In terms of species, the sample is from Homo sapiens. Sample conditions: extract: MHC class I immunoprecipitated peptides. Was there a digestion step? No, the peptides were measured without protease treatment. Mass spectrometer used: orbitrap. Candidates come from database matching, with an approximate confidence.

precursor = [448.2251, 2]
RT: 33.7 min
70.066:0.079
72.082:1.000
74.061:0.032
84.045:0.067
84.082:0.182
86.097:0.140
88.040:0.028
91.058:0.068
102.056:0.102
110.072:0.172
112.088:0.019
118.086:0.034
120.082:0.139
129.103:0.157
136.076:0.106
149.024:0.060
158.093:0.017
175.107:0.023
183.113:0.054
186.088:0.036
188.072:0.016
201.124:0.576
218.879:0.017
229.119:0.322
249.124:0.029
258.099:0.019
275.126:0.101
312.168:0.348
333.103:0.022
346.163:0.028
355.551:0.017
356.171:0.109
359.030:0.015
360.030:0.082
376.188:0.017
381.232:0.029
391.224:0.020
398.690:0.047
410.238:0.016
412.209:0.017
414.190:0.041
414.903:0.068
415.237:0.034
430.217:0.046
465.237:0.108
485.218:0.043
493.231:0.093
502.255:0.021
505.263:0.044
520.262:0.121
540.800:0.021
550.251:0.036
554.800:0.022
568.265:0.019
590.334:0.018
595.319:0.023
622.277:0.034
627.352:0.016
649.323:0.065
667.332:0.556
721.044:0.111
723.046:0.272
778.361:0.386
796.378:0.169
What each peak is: y1 +V 118.086; y2 +G 175.107; y3 +H 312.168; y5 +AH 520.262; y6 +F 667.332; y7 +E 796.378; y7^2 398.690; b2 +VE 229.119; b3 +F 376.188; b7 778.361; a2 201.124; int(HH) 275.126; int(AHH) 346.163; int(FAH) 356.171; int(EFAH) 485.218; int(FAHH) 493.231; imm V 72.082; imm E-H2O 84.045; imm E 102.056; imm H 110.072; imm F 120.082
Putative IDs:
#1 VEFAHHGV (0.99)
PTMs: none; Calculated mass: 894.4348 Da; Error: +0.9 ppm; Share of listed intensity explained: 66%; Bonds covered: 6 of 7; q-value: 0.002; Observed mass: 894.436 Da